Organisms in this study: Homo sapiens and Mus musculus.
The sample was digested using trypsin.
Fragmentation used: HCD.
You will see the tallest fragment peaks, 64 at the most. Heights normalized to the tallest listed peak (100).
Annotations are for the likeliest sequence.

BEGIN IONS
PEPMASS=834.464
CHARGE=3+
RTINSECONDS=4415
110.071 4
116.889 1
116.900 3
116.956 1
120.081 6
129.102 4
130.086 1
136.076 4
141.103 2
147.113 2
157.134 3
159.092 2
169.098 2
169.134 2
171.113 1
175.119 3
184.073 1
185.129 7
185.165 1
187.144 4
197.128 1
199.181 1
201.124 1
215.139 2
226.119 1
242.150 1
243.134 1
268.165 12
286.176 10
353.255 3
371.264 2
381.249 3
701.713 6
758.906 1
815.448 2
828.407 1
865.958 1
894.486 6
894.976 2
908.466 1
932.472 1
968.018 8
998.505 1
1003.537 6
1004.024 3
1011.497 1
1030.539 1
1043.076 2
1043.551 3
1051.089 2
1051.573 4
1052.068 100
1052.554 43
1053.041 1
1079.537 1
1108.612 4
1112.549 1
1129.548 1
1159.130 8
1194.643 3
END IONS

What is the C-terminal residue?
It is arginine (R).

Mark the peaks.
175.119 y1+, 758.906 y12++, 815.448 y13++, 894.486 y15++, 968.018 y16++, 1003.537 y17++, 1052.068 y18++, 1108.612 y19++, 1159.130 y20++, 1194.643 y21++, 185.129 b2+, 286.176 b3+, 1043.076 b19++, 1043.551 y18-NH3++, 268.165 b3-H2O+, 381.249 b4-H2O+, 157.134 a2+, 141.103 int. PA-CO, 169.098 int. PA, 187.144 int. TI-CO, 197.128 int. TI-H2O, 201.124 int. TV, 215.139 int. TI, 242.150 int. IQ, 243.134 int. EL, 120.081 imm. F

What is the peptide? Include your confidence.
IATIPAFGTIMETVIQRELLER
Chance of being right: 99%